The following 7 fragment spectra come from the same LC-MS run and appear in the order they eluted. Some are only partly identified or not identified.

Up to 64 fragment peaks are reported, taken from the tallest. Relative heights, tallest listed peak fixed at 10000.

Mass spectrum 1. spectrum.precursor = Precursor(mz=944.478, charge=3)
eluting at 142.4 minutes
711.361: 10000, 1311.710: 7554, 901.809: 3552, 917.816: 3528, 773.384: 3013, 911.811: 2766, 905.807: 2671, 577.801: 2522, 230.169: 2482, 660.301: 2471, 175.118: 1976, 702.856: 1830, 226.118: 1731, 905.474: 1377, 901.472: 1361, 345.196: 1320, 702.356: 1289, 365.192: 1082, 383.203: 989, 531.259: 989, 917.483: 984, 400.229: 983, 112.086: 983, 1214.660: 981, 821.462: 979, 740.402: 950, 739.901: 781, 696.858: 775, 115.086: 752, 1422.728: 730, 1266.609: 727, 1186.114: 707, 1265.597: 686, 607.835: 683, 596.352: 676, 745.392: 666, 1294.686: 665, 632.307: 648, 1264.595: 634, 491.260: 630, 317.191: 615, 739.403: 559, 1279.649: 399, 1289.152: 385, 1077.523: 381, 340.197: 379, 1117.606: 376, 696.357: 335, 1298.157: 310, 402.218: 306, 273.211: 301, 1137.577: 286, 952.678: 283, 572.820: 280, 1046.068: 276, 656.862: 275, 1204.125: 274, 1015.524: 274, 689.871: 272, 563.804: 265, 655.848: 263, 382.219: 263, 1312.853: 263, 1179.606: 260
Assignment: [+229.1629]-DGEELPQRPST[+79.9663]PPPQAPQPVPQR isolated at M+1, 0.85; [+229.1629]-DGEELPQRPS[+79.9663]TPPPQAPQPVPQR isolated at M+1, 0.15
Source protein: Nephrocystin 3-like N-terminal domain-containing protein (CHLRE_03g159350v5, A0A2K3DW96)
Peak identities for the first candidate:
711.361: 10000 = b11-H3PO4²⁺, 1311.710: 7554 = y12, 901.809: 3552 = unknown, 917.816: 3528 = unknown, 773.384: 3013 = b5, 911.811: 2766 = unknown, 905.807: 2671 = unknown, 577.801: 2522 = b8²⁺, 230.169: 2482 = tag ion, 660.301: 2471 = b4, 175.118: 1976 = y1, 702.856: 1830 = unknown, 226.118: 1731 = internal PQ, 905.474: 1377 = unknown, 901.472: 1361 = unknown, 345.196: 1320 = b1, 702.356: 1289 = unknown, 365.192: 1082 = unknown, 383.203: 989 = y3-NH3, 531.259: 989 = b3, 917.483: 984 = unknown, 400.229: 983 = y3, 112.086: 983 = R-NH3 immonium, 1214.660: 981 = y11, 821.462: 979 = y7, 740.402: 950 = unknown, 739.901: 781 = unknown, 696.858: 775 = unknown, 115.086: 752 = unknown, 1422.728: 730 = unknown, 1266.609: 727 = unknown, 1186.114: 707 = unknown, 1265.597: 686 = unknown, 607.835: 683 = y11²⁺, 596.352: 676 = y5, 745.392: 666 = a5, 1294.686: 665 = y12-NH3, 632.307: 648 = a4, 1264.595: 634 = unknown, 491.260: 630 = internal PPPQA, 317.191: 615 = unknown, 739.403: 559 = unknown, 1279.649: 399 = b22-H3PO4²⁺, 1289.152: 385 = unknown, 1077.523: 381 = unknown, 340.197: 379 = unknown, 1117.606: 376 = y10, 696.357: 335 = unknown, 1298.157: 310 = unknown, 402.218: 306 = b2, 273.211: 301 = unknown, 1137.577: 286 = b8-NH3, 952.678: 283 = unknown, 572.820: 280 = unknown, 1046.068: 276 = unknown, 656.862: 275 = unknown, 1204.125: 274 = unknown, 1015.524: 274 = unknown, 689.871: 272 = unknown, 563.804: 265 = unknown, 655.848: 263 = unknown, 382.219: 263 = y3-H2O, 1312.853: 263 = unknown, 1179.606: 260 = unknown

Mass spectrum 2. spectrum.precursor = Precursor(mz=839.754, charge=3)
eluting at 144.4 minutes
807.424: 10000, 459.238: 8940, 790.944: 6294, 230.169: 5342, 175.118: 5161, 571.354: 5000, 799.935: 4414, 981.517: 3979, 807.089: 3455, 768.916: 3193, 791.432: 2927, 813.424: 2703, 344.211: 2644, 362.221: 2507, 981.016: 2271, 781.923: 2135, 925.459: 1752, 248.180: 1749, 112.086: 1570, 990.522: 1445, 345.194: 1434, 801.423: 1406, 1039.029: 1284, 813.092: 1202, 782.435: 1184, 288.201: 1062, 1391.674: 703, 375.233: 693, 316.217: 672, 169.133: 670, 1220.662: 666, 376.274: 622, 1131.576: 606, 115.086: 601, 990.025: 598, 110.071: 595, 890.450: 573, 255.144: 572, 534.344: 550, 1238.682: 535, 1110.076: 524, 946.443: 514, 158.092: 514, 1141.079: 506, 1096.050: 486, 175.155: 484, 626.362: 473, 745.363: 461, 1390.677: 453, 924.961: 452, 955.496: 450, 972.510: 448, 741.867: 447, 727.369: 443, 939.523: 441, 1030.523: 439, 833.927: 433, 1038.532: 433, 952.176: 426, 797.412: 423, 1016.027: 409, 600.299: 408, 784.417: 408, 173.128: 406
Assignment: [+229.1629]-NN[+0.9840]GGT[+79.9663]ANSPRPNALANSPVSLR, 0.85; something unlisted, 0.15
Source protein: Serine/threonine-protein phosphatase 2A 55 kDa regulatory subunit B (CHLRE_01g055420v5, A8JCR1)
Peak identities:
807.424: 10000 = unknown, 459.238: 8940 = b2, 790.944: 6294 = unknown, 230.169: 5342 = tag ion, 175.118: 5161 = y1, 571.354: 5000 = y5, 799.935: 4414 = unknown, 981.517: 3979 = y20-H3PO4²⁺+i, 807.089: 3455 = parent-H3PO4³⁺, 768.916: 3193 = unknown, 791.432: 2927 = unknown, 813.424: 2703 = unknown, 344.211: 2644 = b1, 362.221: 2507 = unknown, 981.016: 2271 = y20-H3PO4²⁺, 781.923: 2135 = unknown, 925.459: 1752 = unknown, 248.180: 1749 = unknown, 112.086: 1570 = R-NH3 immonium, 990.522: 1445 = unknown, 345.194: 1434 = unknown, 801.423: 1406 = unknown, 1039.029: 1284 = unknown, 813.092: 1202 = unknown, 782.435: 1184 = unknown, 288.201: 1062 = y2, 1391.674: 703 = unknown, 375.233: 693 = y3, 316.217: 672 = a1, 169.133: 670 = unknown, 1220.662: 666 = y12-H2O, 376.274: 622 = unknown, 1131.576: 606 = unknown, 115.086: 601 = unknown, 990.025: 598 = unknown, 110.071: 595 = unknown, 890.450: 573 = unknown, 255.144: 572 = unknown, 534.344: 550 = unknown, 1238.682: 535 = y12, 1110.076: 524 = unknown, 946.443: 514 = unknown, 158.092: 514 = y1-NH3, 1141.079: 506 = unknown, 1096.050: 486 = unknown, 175.155: 484 = unknown, 626.362: 473 = unknown, 745.363: 461 = unknown, 1390.677: 453 = unknown, 924.961: 452 = b17-H3PO4²⁺, 955.496: 450 = unknown, 972.510: 448 = unknown, 741.867: 447 = unknown, 727.369: 443 = unknown, 939.523: 441 = y9-NH3, 1030.523: 439 = unknown, 833.927: 433 = unknown, 1038.532: 433 = y21-H3PO4²⁺, 952.176: 426 = unknown, 797.412: 423 = unknown, 1016.027: 409 = unknown, 600.299: 408 = unknown, 784.417: 408 = unknown, 173.128: 406 = unknown

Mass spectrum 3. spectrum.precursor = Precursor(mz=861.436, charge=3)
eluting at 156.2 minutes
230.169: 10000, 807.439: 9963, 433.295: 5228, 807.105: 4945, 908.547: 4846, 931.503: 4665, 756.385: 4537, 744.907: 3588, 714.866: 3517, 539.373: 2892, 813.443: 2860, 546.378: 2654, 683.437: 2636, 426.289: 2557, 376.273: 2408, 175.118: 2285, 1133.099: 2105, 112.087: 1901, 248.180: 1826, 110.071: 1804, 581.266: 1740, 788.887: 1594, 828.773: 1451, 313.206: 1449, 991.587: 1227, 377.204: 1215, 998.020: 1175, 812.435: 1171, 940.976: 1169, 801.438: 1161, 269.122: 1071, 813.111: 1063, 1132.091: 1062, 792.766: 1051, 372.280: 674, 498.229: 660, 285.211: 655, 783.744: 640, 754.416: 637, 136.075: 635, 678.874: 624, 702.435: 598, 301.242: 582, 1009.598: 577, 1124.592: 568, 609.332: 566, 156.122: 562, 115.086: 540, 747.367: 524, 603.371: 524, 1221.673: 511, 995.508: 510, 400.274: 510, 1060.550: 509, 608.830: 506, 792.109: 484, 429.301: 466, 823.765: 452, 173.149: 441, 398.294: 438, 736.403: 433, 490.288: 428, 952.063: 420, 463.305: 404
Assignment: [+229.1629]-M[+15.9949]LIYGGDERPDT[+79.9663]PQHIGK[+229.1629] isolated at M+1, 0.90; [+229.1629]-M[+15.9949]LIY[+79.9663]GGDERPDTPQHIGK[+229.1629] isolated at M+1, 0.05
Source protein: Uncharacterized protein (CHLRE_08g367550v5, A0A2K3DGZ5)
Peak identities for the first candidate:
230.169: 10000 = tag ion, 807.439: 9963 = unknown, 433.295: 5228 = y2, 807.105: 4945 = unknown, 908.547: 4846 = y6, 931.503: 4665 = b7-CH4SO, 756.385: 4537 = unknown, 744.907: 3588 = y11-H3PO4²⁺, 714.866: 3517 = unknown, 539.373: 2892 = b3-CH4SO, 813.443: 2860 = unknown, 546.378: 2654 = y3, 683.437: 2636 = y4, 426.289: 2557 = b2-CH4SO, 376.273: 2408 = y1, 175.118: 2285 = unknown, 1133.099: 2105 = unknown, 112.087: 1901 = R-NH3 immonium, 248.180: 1826 = unknown, 110.071: 1804 = H immonium, 581.266: 1740 = unknown, 788.887: 1594 = unknown, 828.773: 1451 = unknown, 313.206: 1449 = unknown, 991.587: 1227 = y7-H3PO4, 377.204: 1215 = b1, 998.020: 1175 = unknown, 812.435: 1171 = unknown, 940.976: 1169 = y15-H3PO4²⁺, 801.438: 1161 = unknown, 269.122: 1071 = unknown, 813.111: 1063 = unknown, 1132.091: 1062 = unknown, 792.766: 1051 = unknown, 372.280: 674 = unknown, 498.229: 660 = internal DERP, 285.211: 655 = unknown, 783.744: 640 = unknown, 754.416: 637 = unknown, 136.075: 635 = Y immonium, 678.874: 624 = unknown, 702.435: 598 = b4-CH4SO, 301.242: 582 = unknown, 1009.598: 577 = unknown, 1124.592: 568 = unknown, 609.332: 566 = unknown, 156.122: 562 = unknown, 115.086: 540 = unknown, 747.367: 524 = unknown, 603.371: 524 = b3, 1221.673: 511 = unknown, 995.508: 510 = b7, 400.274: 510 = unknown, 1060.550: 509 = b8-CH4SO, 608.830: 506 = unknown, 792.109: 484 = unknown, 429.301: 466 = unknown, 823.765: 452 = unknown, 173.149: 441 = unknown, 398.294: 438 = unknown, 736.403: 433 = unknown, 490.288: 428 = b2, 952.063: 420 = unknown, 463.305: 404 = unknown

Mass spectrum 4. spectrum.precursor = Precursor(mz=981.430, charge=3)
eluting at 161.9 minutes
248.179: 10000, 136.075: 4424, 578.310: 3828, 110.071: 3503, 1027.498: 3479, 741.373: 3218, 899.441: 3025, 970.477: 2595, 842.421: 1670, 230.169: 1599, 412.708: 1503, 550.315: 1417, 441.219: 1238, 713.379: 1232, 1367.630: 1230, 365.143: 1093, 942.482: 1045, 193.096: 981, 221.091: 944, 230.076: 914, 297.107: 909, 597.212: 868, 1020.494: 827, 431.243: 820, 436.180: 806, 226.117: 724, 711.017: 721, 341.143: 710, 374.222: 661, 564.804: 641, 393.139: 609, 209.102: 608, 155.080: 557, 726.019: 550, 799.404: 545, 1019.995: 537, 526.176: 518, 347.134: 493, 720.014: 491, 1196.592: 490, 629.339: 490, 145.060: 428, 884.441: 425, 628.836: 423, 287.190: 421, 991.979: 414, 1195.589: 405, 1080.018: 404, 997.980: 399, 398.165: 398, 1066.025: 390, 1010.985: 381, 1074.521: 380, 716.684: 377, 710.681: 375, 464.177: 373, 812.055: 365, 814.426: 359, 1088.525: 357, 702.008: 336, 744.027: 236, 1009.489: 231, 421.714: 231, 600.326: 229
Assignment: unidentified

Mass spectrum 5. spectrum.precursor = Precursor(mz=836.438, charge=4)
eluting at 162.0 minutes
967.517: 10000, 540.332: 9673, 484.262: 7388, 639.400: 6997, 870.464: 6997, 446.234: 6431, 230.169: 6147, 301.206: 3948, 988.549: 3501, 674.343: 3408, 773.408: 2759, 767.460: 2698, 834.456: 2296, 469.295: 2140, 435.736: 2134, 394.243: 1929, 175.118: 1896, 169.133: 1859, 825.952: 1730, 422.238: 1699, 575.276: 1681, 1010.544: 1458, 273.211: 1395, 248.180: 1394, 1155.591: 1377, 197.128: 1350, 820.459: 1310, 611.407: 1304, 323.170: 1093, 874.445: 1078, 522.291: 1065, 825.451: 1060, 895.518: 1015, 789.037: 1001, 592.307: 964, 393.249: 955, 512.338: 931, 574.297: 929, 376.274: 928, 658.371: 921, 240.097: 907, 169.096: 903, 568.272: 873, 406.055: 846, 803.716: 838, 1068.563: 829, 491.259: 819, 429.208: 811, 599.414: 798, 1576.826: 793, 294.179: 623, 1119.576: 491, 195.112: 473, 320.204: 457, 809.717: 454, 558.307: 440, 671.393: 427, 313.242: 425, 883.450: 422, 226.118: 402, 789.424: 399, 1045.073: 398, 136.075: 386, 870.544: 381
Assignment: [+229.1629]-APAAVQQN[+0.9840]GS[+79.9663]SSK[+229.1629]PPAGVSTPPVVEPSSR isolated at M+1, 0.90
Source protein: Protein kinase domain-containing protein (CHLRE_17g739250v5, A0A2K3CRL8)
Peak identities:
967.517: 10000 = y9, 540.332: 9673 = b4, 484.262: 7388 = y9²⁺, 639.400: 6997 = b5, 870.464: 6997 = y8, 446.234: 6431 = y4, 230.169: 6147 = tag ion, 301.206: 3948 = b1, 988.549: 3501 = unknown, 674.343: 3408 = y6, 773.408: 2759 = y7, 767.460: 2698 = b6, 834.456: 2296 = b13-H3PO4²⁺, 469.295: 2140 = b3, 435.736: 2134 = y8²⁺, 394.243: 1929 = unknown, 175.118: 1896 = y1, 169.133: 1859 = internal PV-CO, 825.952: 1730 = unknown, 422.238: 1699 = internal PPAGV, 575.276: 1681 = y5, 1010.544: 1458 = b8, 273.211: 1395 = a1, 248.180: 1394 = unknown, 1155.591: 1377 = y11, 197.128: 1350 = internal PV, 820.459: 1310 = unknown, 611.407: 1304 = a5, 323.170: 1093 = internal PPAG, 874.445: 1078 = b13-H2O²⁺, 522.291: 1065 = internal PPVVE, 825.451: 1060 = unknown, 895.518: 1015 = b7, 789.037: 1001 = unknown, 592.307: 964 = unknown, 393.249: 955 = internal PPVV, 512.338: 931 = a4, 574.297: 929 = unknown, 376.274: 928 = unknown, 658.371: 921 = unknown, 240.097: 907 = unknown, 169.096: 903 = internal PA, 568.272: 873 = unknown, 406.055: 846 = unknown, 803.716: 838 = unknown, 1068.563: 829 = y10, 491.259: 819 = unknown, 429.208: 811 = y4-NH3, 599.414: 798 = unknown, 1576.826: 793 = y16, 294.179: 623 = internal PPV, 1119.576: 491 = unknown, 195.112: 473 = internal PP, 320.204: 457 = unknown, 809.717: 454 = unknown, 558.307: 440 = unknown, 671.393: 427 = unknown, 313.242: 425 = unknown, 883.450: 422 = b13²⁺, 226.118: 402 = internal PAG, 789.424: 399 = unknown, 1045.073: 398 = b18-H3PO4²⁺, 136.075: 386 = unknown, 870.544: 381 = unknown

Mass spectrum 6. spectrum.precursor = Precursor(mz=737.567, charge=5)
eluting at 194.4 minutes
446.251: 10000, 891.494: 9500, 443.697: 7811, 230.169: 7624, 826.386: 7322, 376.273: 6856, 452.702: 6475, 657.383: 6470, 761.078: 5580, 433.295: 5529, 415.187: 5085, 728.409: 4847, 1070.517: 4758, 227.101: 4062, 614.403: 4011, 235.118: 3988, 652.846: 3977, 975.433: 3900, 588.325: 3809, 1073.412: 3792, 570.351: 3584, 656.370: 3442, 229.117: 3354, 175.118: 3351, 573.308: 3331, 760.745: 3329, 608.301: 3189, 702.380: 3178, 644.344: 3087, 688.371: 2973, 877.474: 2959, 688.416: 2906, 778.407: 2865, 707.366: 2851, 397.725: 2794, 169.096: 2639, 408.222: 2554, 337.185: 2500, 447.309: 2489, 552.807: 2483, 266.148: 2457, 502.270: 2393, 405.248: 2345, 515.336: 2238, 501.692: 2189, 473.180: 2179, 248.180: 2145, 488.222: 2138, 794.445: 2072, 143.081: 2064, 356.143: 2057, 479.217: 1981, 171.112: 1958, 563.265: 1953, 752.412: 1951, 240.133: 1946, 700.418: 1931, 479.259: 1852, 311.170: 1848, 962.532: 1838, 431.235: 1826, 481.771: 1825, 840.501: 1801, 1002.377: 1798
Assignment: [+229.1629]-M[+15.9949]ADT[+79.9663]SGGGAVETPPAAAAEVAVVEAAAAPHSHGK[+229.1629] isolated at M+2, 0.45; [+229.1629]-M[+15.9949]ADTS[+79.9663]GGGAVETPPAAAAEVAVVEAAAAPHSHGK[+229.1629] isolated at M+2, 0.40
Source protein: Ion transport domain-containing protein (CHLRE_09g397142v5, A0A2K3DEN8)
Peak identities for the first candidate:
446.251: 10000 = y6²⁺, 891.494: 9500 = y6, 443.697: 7811 = unknown, 230.169: 7624 = tag ion, 826.386: 7322 = unknown, 376.273: 6856 = y1, 452.702: 6475 = unknown, 657.383: 6470 = y4, 761.078: 5580 = y22³⁺+i, 433.295: 5529 = y2, 415.187: 5085 = unknown, 728.409: 4847 = unknown, 1070.517: 4758 = unknown, 227.101: 4062 = unknown, 614.403: 4011 = unknown, 235.118: 3988 = unknown, 652.846: 3977 = y11²⁺, 975.433: 3900 = b9-H3PO4, 588.325: 3809 = y10²⁺, 1073.412: 3792 = b9, 570.351: 3584 = y3, 656.370: 3442 = unknown, 229.117: 3354 = unknown, 175.118: 3351 = unknown, 573.308: 3331 = unknown, 760.745: 3329 = y22³⁺, 608.301: 3189 = unknown, 702.380: 3178 = y12²⁺, 644.344: 3087 = unknown, 688.371: 2973 = unknown, 877.474: 2959 = unknown, 688.416: 2906 = unknown, 778.407: 2865 = unknown, 707.366: 2851 = unknown, 397.725: 2794 = y5²⁺, 169.096: 2639 = unknown, 408.222: 2554 = internal PPAAA, 337.185: 2500 = internal PPAA, 447.309: 2489 = unknown, 552.807: 2483 = y9²⁺, 266.148: 2457 = internal PPA, 502.270: 2393 = unknown, 405.248: 2345 = unknown, 515.336: 2238 = unknown, 501.692: 2189 = unknown, 473.180: 2179 = unknown, 248.180: 2145 = unknown, 488.222: 2138 = unknown, 794.445: 2072 = y5, 143.081: 2064 = unknown, 356.143: 2057 = unknown, 479.217: 1981 = unknown, 171.112: 1958 = unknown, 563.265: 1953 = b3, 752.412: 1951 = unknown, 240.133: 1946 = internal PAA, 700.418: 1931 = unknown, 479.259: 1852 = internal PPAAAA, 311.170: 1848 = internal PAAA, 962.532: 1838 = y7, 431.235: 1826 = unknown, 481.771: 1825 = y7²⁺, 840.501: 1801 = unknown, 1002.377: 1798 = b8

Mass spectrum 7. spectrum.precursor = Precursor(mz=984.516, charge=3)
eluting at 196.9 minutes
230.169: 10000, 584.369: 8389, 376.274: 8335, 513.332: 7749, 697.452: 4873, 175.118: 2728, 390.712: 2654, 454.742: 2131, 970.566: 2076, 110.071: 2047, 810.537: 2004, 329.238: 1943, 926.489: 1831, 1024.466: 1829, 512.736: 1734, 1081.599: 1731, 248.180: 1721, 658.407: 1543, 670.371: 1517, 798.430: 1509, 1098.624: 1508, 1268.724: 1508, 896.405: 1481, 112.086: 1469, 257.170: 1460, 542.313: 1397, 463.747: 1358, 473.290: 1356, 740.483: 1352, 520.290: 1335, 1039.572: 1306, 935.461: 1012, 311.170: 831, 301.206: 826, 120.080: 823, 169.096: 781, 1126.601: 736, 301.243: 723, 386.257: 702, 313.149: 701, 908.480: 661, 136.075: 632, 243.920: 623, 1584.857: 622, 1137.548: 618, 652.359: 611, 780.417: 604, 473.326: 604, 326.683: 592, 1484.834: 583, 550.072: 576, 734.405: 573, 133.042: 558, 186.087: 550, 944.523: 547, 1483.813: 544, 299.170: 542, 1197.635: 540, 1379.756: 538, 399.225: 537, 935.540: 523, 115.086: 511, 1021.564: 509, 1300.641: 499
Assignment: [+229.1629]-VGSS[+79.9663]QQQLSAATSQGLQC[+57.0215]LLAHK[+229.1629] isolated at M+1, 0.98
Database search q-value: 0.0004 | Source protein: TmcB/TmcC TPR repeats domain-containing protein (CHLRE_01g004157v5, A0A2K3E4W9)
Peak identities:
230.169: 10000 = tag ion, 584.369: 8389 = y3, 376.274: 8335 = y1, 513.332: 7749 = y2, 697.452: 4873 = y4, 175.118: 2728 = unknown, 390.712: 2654 = unknown, 454.742: 2131 = unknown, 970.566: 2076 = y6, 110.071: 2047 = H immonium, 810.537: 2004 = y5, 329.238: 1943 = b1, 926.489: 1831 = b7-H3PO4, 1024.466: 1829 = b7, 512.736: 1734 = unknown, 1081.599: 1731 = y7-NH3, 248.180: 1721 = unknown, 658.407: 1543 = unknown, 670.371: 1517 = b5-H3PO4, 798.430: 1509 = b6-H3PO4, 1098.624: 1508 = y7, 1268.724: 1508 = y9, 896.405: 1481 = b6, 112.086: 1469 = unknown, 257.170: 1460 = y2²⁺, 542.313: 1397 = b4-H3PO4, 463.747: 1358 = unknown, 473.290: 1356 = b3, 740.483: 1352 = unknown, 520.290: 1335 = unknown, 1039.572: 1306 = b8-H3PO4, 935.461: 1012 = unknown, 311.170: 831 = unknown, 301.206: 826 = unknown, 120.080: 823 = unknown, 169.096: 781 = unknown, 1126.601: 736 = b9-H3PO4, 301.243: 723 = a1, 386.257: 702 = b2, 313.149: 701 = unknown, 908.480: 661 = unknown, 136.075: 632 = unknown, 243.920: 623 = unknown, 1584.857: 622 = y12, 1137.548: 618 = b8, 652.359: 611 = unknown, 780.417: 604 = unknown, 473.326: 604 = unknown, 326.683: 592 = unknown, 1484.834: 583 = unknown, 550.072: 576 = unknown, 734.405: 573 = unknown, 133.042: 558 = C(cam) immonium, 186.087: 550 = internal QG, 944.523: 547 = unknown, 1483.813: 544 = y11, 299.170: 542 = internal QGL, 1197.635: 540 = b10-H3PO4, 1379.756: 538 = y10-NH3, 399.225: 537 = unknown, 935.540: 523 = unknown, 115.086: 511 = unknown, 1021.564: 509 = unknown, 1300.641: 499 = unknown

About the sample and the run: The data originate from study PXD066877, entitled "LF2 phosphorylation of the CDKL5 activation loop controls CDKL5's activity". Organism of origin: Chlamydomonas reinhardtii. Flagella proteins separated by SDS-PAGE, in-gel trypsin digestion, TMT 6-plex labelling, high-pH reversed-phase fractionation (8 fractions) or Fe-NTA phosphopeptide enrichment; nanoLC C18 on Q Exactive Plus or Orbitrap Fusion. Experimental condition: method: TMT 6-plex, Q Exactive Plus. Proteins were cut into peptides with trypsin. Fragmentation by HCD.